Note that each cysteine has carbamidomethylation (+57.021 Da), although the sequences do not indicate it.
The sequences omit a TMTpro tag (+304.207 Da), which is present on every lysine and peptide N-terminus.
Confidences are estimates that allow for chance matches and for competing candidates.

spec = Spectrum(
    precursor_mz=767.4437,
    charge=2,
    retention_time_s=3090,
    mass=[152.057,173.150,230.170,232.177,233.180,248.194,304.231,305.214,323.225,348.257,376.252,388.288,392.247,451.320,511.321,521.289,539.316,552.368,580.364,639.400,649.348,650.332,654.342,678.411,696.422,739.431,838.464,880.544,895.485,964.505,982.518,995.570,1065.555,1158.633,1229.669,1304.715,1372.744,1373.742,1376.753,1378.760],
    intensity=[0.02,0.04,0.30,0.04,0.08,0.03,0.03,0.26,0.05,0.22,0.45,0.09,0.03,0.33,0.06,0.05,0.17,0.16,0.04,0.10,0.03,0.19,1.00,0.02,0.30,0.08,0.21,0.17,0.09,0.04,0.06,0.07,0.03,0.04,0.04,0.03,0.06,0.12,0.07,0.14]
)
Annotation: 451.320 y1; 552.368 y2; 639.400 y3; 696.422 y4; 880.544 y6; 995.570 y7; 1158.633 y8; 376.252 b1; 539.316 b2; 654.342 b3; 838.464 b5; 895.485 b6; 982.518 b7; 678.411 y4-H2O; 964.505 b7-H2O; 1065.555 b8-H2O; 348.257 a1; 511.321 a2; 305.214 tag ion
Possible sequences:
  AYDIAGSTK (99%)
Mods: only the fixed ones
Formula: C56[13C]14H114N12[15N]4O21
Explained intensity: 71%
Cleavages seen: 7 of 8
Species: Mus musculus
Order not shown by the fragments: I4-A5

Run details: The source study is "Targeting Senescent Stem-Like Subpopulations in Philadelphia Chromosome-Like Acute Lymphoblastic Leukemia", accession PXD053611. Species of origin: Mus musculus. Recorded for this sample: run type: fraction series; material: leukemia cells from xenograft; health: CRLF2-rearranged Ph-like B-cell acute lymphoblastic leukemia; treatment: ruxolitinib in vivo; extract: TiO2 phosphopeptide enrichment; mixed channels: ruxolitinib 0, 3, 7, 28, 56 days in two xenograft models; fraction: 18. The peptides result from digestion with trypsin. The instrument was Q Exactive HF, and the fragmentation method was HCD.